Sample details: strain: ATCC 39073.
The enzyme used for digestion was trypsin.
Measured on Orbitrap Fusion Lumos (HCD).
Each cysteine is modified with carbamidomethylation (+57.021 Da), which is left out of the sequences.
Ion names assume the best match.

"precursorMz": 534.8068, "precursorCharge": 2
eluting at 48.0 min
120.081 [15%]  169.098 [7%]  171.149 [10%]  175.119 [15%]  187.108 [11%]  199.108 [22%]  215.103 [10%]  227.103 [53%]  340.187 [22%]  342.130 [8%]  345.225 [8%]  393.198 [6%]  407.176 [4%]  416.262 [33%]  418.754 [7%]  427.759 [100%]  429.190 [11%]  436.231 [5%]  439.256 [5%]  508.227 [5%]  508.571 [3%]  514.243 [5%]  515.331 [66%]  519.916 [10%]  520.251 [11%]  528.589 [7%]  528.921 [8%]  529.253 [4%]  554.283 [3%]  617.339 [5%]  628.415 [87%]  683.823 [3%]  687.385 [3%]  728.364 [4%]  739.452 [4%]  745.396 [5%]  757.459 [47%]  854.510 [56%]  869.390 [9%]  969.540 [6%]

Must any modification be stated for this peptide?
No reportable modification.

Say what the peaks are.
175.119 [y1 +R], 345.225 [y3 +AV], 416.262 [y4 +A], 515.331 [y5 +V], 628.415 [y6 +I], 757.459 [y7 +E], 854.510 [y8 +P], 427.759 [y8^2+], 969.540 [y9 +D], 215.103 [b2 +VD], 554.283 [b5 +PEI], 739.452 [y7-H2O], 418.754 [y8-H2O^2+], 187.108 [a2], 199.108 [internal PE-CO], 227.103 [internal PE], 340.187 [internal PEI], 342.130 [internal DPE], 439.256 [internal PEIV]

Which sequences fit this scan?
VDPEIVAAVR
Confidence: almost certain

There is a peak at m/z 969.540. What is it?
The ion observed at m/z 969.540 is y9. It represents the last 9 residues (DPEIVAAVR), charge 1+.

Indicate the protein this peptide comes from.
Serine hydroxymethyltransferase (glyA, Q2RFW7), residues 9 to 18; number of other genes with the same peptide: 1.